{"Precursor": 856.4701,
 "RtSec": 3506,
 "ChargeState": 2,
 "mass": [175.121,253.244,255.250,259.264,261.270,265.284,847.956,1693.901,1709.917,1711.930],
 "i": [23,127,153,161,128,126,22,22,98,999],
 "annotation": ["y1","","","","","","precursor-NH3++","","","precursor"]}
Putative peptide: [TMTpro]-C[Carbamidomethyl]LEEK[TMTpro]PGDR (60%); alternatively none of these (40%)

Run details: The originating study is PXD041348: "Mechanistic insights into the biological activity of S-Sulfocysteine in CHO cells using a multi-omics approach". Source organism: Cricetulus griseus. Cell pellets lysed in RIPA, reduced/alkylated, on-bead trypsin digestion (KingFisher), TMTpro 16plex labeling, mixed, high-pH reversed-phase fractionation; nanoLC on Aurora C18 column with timsTOF Pro in DDA-PASEF positive mode. Sample details: run type: fraction series; strain: CHO-K1 GS; material: cells; extract: tryptic peptides, high pH reversed-phase fraction; fraction: fraction 2. Proteolytic enzyme: trypsin. Instrument of acquisition: timsTOF Pro.